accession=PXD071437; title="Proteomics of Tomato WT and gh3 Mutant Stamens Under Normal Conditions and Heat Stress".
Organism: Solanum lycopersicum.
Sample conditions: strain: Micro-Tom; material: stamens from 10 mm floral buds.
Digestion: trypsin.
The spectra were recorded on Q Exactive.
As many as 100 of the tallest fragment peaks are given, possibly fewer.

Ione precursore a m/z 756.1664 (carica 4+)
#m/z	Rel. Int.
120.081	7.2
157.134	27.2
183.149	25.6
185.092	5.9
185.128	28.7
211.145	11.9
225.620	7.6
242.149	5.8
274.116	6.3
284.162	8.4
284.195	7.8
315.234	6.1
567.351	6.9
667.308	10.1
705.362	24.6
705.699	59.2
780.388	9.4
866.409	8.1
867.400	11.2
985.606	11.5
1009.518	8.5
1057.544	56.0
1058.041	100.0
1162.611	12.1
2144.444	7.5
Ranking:
#1 AIVTTVIPIPPEEEKELKETLQEVMGK (prob. 0.60)
Identified fragments: y10 at 1162.611 | y18²⁺ at 1057.544 | y18³⁺ at 705.362 | b2 at 185.128 | b3 at 284.195 | b6-H2O at 567.351 | a2 at 157.134 | y18³⁺+i at 705.699 | y18²⁺+i at 1058.041